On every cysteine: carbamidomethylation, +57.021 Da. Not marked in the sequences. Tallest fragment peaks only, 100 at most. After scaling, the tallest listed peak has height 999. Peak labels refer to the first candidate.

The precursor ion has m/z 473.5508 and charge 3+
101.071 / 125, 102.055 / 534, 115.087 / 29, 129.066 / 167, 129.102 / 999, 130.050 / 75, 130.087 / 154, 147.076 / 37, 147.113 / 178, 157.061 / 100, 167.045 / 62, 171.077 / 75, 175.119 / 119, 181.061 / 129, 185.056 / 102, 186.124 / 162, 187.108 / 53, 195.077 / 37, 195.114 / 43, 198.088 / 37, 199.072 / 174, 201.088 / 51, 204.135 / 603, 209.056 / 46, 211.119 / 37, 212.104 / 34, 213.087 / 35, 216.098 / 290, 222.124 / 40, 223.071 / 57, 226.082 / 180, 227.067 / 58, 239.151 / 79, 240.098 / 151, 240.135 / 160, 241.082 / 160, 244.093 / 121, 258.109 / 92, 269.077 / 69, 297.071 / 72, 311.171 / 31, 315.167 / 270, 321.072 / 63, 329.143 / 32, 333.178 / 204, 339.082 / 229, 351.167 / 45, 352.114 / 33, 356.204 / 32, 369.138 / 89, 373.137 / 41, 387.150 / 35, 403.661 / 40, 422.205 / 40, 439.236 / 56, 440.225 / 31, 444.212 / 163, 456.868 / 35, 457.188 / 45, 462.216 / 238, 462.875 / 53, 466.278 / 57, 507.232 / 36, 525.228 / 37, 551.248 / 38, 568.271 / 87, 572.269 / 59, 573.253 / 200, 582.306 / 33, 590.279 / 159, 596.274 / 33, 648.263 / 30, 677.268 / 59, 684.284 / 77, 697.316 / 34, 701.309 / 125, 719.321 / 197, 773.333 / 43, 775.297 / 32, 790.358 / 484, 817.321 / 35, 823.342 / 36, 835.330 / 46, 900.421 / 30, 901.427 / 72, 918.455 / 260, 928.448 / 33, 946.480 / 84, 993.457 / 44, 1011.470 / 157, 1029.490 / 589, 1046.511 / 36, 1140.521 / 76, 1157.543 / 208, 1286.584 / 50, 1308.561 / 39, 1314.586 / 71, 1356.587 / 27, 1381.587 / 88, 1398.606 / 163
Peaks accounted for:
147.113 y1+
204.135 y2+
333.178 y3+
462.216 y4+
590.279 y5+
719.321 y6+
790.358 y7+
918.455 y8+
1046.511 y9+
244.093 b2+
373.137 b3+
129.102 y1-H2O+
130.087 y1-NH3+
186.124 y2-H2O+
187.108 y2-NH3+
315.167 y3-H2O+
444.212 y4-H2O+
572.269 y5-H2O+
573.253 y5-NH3+
701.309 y6-H2O+
773.333 y7-NH3+
901.427 y8-NH3+
1029.490 y9-NH3+
1157.543 y10-H2O+
1286.584 y11-H2O+
226.082 b2-H2O+
227.067 b2-NH3+
216.098 a2+
201.088 internal AE
240.098 internal EQ-H2O
258.109 internal EQ
329.143 internal AEQ
369.138 internal EEQ-H2O
387.150 internal EEQ
101.071 immonium Q
102.055 immonium E
Proposed peptides:
#1 NEEQKAEQEEGK (almost certain, 99%)
Mods: none
Precursor error: -1.1 ppm
Bond coverage: 10 of 11
Precursor neutral mass: 1417.631 Da
Order taken from the database: N1-E2

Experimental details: Species sampled: Homo sapiens. The sample: strain: HCT116 RAD21-mAID-mClover OsTIR1; material: chromatin-bound protein immunoprecipitate. Protease for the digest: trypsin. Instrument = Q Exactive. Fragment m/z values are singly charged equivalents where a charge could be assigned, and as recorded otherwise.